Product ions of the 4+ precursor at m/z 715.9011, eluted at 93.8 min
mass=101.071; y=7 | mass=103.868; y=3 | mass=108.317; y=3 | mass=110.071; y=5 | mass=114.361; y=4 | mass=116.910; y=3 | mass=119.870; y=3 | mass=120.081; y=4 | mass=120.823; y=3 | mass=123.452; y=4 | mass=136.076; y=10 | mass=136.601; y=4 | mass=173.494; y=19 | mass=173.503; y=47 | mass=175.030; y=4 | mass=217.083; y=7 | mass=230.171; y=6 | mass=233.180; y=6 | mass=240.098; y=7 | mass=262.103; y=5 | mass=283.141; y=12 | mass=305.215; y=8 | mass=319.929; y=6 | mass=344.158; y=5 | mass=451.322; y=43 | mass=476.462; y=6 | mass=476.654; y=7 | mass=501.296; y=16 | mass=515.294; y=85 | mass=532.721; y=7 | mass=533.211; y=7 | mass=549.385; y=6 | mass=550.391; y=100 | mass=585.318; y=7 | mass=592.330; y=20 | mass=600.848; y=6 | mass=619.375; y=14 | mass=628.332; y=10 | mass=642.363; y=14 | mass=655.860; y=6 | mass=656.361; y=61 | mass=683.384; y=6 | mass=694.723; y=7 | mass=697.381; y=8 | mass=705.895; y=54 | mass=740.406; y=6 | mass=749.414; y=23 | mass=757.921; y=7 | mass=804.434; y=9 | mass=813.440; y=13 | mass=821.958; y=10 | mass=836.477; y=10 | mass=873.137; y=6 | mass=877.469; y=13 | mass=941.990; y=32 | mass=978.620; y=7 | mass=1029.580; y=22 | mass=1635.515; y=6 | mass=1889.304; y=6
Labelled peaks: 451.322 -> y1 +K[+304.2071]; 550.391 -> y2 +V; 978.620 -> y6; 1029.580 -> b8; 515.294 -> b8^2+; 592.330 -> b10^2+ +PG; 656.361 -> b11^2+ +Q; 705.895 -> b12^2+ +V; 749.414 -> b13^2+ +S; 813.440 -> b14^2+ +Q; 877.469 -> b15^2+ +Q; 941.990 -> b16^2+ +E; 697.381 -> b12-NH3^2+; 740.406 -> b13-H2O^2+; 804.434 -> b14-H2O^2+; 217.083 -> int DT; 283.141 -> int PGQ; 344.158 -> int SQQ; 101.071 -> imm. Q; 305.215 -> tag ion
Best match: [+304.2071]-RGAGTPGQPGQVSQQELDTVVK[+304.2071]
How sure: probable, 90%
Modified residues: a TMTpro tag on the N-terminus and a TMTpro tag on K22 | Molecular formula: C110[13C]14H208N32[15N]4O40 | Theoretical neutral mass: 2859.5700 Da | Share of listed intensity explained: 63% | Cleavages seen: 10 of 21 | Protein match: Protein ERGIC-53 (Lman1, Q9D0F3)

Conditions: Biological source: Mus musculus. Protease used: trypsin. Spectra were recorded on Orbitrap Fusion using HCD fragmentation.